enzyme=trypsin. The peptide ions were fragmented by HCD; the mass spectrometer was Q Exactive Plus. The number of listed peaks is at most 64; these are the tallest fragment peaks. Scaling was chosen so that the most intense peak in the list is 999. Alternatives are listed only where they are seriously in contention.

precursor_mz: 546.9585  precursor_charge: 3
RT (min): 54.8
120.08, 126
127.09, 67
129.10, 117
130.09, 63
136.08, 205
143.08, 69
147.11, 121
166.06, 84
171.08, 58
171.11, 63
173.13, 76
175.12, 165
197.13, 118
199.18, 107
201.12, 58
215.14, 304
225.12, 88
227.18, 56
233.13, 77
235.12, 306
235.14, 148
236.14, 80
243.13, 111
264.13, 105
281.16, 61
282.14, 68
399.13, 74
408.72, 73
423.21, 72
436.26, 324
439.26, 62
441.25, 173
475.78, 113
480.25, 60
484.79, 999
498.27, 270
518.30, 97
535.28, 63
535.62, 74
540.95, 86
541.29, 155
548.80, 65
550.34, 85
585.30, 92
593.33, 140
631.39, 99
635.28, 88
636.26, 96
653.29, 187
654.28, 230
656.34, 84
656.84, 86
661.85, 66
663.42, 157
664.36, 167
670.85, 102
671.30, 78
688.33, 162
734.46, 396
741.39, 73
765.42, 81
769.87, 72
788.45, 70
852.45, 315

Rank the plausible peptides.
[+42.0106]-QKEQDPHALVYIR
Conf.: 0.90
Next best: -

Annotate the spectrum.
y8 2+ 484.79, y6 734.46, y7 2+ 436.26, int(PH) 235.12, b5-NH3 654.28, imm(Y) 136.08, b5-H2O 653.29, y1 175.12, y5 663.42, precursor-NH3 3+ 541.29, y11 2+ 670.85, y4 550.34, b5 671.30, a1 143.08, b2-NH3 282.14, y11-H2O 2+ 661.85, b2-H2O 281.16, b1 171.08

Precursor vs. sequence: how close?
Since the calculated m/z is 546.9581, the error works out to +0.7 ppm.

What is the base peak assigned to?
m/z: 484.79 | Ion: y8 2+ | Description: the last 8 residues (PHALVYIR), charge 2+

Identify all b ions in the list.
b1 and b5.

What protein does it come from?
Vit-6 (WBGene00278499, A0A2A6BXK3, Pristionchus pacificus), residues 815 to 827 (other genes whose proteins hold it: 3).